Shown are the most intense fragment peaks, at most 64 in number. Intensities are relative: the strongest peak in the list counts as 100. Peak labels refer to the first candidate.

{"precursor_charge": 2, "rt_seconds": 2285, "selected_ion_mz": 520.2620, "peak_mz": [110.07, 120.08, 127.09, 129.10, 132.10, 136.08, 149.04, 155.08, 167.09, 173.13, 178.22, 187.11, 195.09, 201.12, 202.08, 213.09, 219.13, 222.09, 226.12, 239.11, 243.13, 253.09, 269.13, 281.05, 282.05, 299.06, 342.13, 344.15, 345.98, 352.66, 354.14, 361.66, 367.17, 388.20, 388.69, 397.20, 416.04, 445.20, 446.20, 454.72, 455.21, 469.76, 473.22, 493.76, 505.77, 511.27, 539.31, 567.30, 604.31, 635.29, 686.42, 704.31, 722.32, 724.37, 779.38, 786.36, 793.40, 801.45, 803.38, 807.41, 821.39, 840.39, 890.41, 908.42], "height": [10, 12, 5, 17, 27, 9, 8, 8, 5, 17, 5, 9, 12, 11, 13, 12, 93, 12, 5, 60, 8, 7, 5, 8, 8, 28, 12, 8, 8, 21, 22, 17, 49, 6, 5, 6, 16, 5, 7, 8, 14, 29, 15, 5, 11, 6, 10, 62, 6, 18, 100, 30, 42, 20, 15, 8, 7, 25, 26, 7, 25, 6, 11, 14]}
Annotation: {"132.10": "y(1) +L", "219.13": "y(2) +S", "239.11": "b(2) +TH", "367.17": "b(3) +Q", "635.29": "b(6) +PGN", "722.32": "b(7) +S", "361.66": "b(7)^2", "821.39": "b(8) +V", "908.42": "b(9) +S", "454.72": "b(9)^2", "201.12": "y(2)-H2O", "704.31": "b(7)-H2O", "352.66": "b(7)-H2O^2", "803.38": "b(8)-H2O", "890.41": "b(9)-H2O", "446.20": "b(9)-NH3^2", "793.40": "a(8)", "127.09": "int(PG-CO)", "155.08": "int(PG)", "187.11": "int(SV)", "202.08": "int(NS)", "226.12": "int(QP)", "269.13": "int(PGN)", "110.07": "immonium H"}
Peptide matches:
  THQPGNSVSL | confident, 99%
Modified residues: none
Bond coverage: 6 of 9
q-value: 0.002
Taxon: Homo sapiens

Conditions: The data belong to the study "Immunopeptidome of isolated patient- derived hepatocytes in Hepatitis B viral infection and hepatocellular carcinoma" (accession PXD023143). The sample was prepared from Homo sapiens. The peptides were measured without protease digestion. Which instrument and fragmentation? Orbitrap Fusion Lumos and HCD.